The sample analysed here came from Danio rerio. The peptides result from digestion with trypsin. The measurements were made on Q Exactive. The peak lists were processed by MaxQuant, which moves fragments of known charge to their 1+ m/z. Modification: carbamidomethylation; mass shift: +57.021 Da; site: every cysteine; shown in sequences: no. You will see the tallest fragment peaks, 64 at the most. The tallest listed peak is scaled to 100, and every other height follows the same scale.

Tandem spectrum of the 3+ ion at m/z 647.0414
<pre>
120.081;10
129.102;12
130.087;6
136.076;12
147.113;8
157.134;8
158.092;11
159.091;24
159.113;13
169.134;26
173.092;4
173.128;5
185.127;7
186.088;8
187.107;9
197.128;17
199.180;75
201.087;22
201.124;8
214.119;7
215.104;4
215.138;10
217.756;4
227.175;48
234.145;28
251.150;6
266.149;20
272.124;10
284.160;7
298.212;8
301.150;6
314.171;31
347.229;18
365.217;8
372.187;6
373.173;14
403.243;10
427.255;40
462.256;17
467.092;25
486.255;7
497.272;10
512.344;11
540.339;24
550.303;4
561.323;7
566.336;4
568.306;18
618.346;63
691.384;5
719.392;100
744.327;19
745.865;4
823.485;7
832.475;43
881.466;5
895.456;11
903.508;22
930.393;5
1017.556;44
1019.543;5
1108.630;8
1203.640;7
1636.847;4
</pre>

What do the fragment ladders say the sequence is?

A neutral mass of 1938.102 Da follows from the precursor at m/z 647.0414 with charge 3+.

y fragments, read from the C-terminus, starting with one water and one proton (19.018):
y1 147.113: +128.095 = K
y2 234.145: +87.032 = S
y3 347.229: +113.084 = L/I
y4 462.256: +115.027 = D
y5 561.323: +99.067 = V
y6 618.346: +57.023 = G
y7 719.392: +101.046 = T
y8 832.475: +113.083 = L/I
y9 903.508: +71.033 = A
y10 1017.556: +114.048 = N
Last y -> MH+ (whole peptide): 921.55 = a gap, not read here

From a start of one proton (1.007), the b ions read from the N-terminal end:
b2 227.175: +226.168 = perhaps L/I + L/I
b3 298.212: +71.037 = A
b4 427.255: +129.043 = E
b5 540.339: +113.084 = L/I
b? 823.485: +283.146 = a gap that could be P + W

Between the cleavages of b 823.485 and y 1017.556, by the precursor mass: 99.08 = V

Partial sequence: (226.168 Da)AEL(283.146 Da)VNALTGVDLSK. Mass does not tell L from I, so L stands for either.

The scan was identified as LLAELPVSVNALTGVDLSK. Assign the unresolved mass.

The gap of 226.168 is LL, calculated 226.168.
The gap of 283.146 is PVS, calculated 283.153.
Peptide mass: 1938.104 Da (calculated).

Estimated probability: 99%
Peak annotations: 147.113 is y1; 234.145 is y2; 347.229 is y3; 462.256 is y4; 561.323 is y5; 618.346 is y6; 719.392 is y7; 832.475 is y8; 903.508 is y9; 1017.556 is y10; 227.175 is b2; 298.212 is b3; 427.255 is b4; 540.339 is b5; 823.485 is b8; 129.102 is y1-H2O; 130.087 is y1-NH3; 550.303 is y11-NH3 2+; 691.384 is y14-H2O 2+; 199.180 is a2; 512.344 is a5; 157.134 is LA-CO internal; 158.092 is NA-CO internal; 159.113 is VS-CO internal; 169.134 is PV-CO internal; 173.092 is AE-CO internal; 173.128 is LS-CO internal; 185.127 is LA internal; 186.088 is NA internal; 187.107 is VS internal; 197.128 is PV internal; 201.087 is AE internal; 201.124 is LS internal; 214.119 is VN internal; 215.104 is VD internal; 215.138 is LT internal; 266.149 is PVS-H2O internal; 272.124 is GVD internal; 284.160 is PVS internal; 301.150 is SVN internal; 314.171 is LAE internal; 372.187 is SVNA internal; 373.173 is TGVD internal; 497.272 is PVSVN internal; 568.306 is PVSVNA internal